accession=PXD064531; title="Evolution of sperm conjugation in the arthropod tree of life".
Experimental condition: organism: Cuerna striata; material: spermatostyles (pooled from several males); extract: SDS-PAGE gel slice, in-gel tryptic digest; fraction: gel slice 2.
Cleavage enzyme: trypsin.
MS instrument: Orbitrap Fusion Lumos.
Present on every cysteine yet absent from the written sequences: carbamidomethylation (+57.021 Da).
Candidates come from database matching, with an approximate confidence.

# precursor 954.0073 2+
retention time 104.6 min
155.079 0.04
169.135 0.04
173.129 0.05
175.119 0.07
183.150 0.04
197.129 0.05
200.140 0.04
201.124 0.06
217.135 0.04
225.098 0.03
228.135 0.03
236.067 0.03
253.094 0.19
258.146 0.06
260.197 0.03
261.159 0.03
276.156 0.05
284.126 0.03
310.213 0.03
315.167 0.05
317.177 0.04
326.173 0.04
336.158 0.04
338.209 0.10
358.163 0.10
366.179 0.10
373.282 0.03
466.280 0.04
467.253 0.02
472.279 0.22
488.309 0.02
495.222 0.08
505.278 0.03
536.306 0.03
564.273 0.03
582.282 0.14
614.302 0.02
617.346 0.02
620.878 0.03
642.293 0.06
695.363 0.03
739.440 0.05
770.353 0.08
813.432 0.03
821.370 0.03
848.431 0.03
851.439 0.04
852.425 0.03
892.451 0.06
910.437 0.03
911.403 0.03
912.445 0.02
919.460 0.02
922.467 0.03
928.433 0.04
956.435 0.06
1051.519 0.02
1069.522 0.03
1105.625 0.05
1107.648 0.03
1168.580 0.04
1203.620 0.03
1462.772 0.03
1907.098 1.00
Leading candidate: DHLEFQWLVGPIPVEK
Conf.: firm, 99%
Calculated mass: 1905.9989 Da
Precursor mass error: +0.6 ppm
Explained intensity: 29%
Cleavages seen: 10 of 15
Fragment annotation: {"y2 +EK": 276.156, "y4 +PV": 472.279, "y7 +GPI": 739.440, "b2 +DH": 253.094, "b3 +L": 366.179, "b4 +E": 495.222, "b5 +F": 642.293, "b6 +Q": 770.353, "b7 +W": 956.435, "b8 +L": 1069.522, "b9 +V": 1168.580, "y2-H2O": 258.146, "b8-H2O": 1051.519, "a2": 225.098, "a7": 928.433, "internal IPV": 310.213, "internal PVE": 326.173}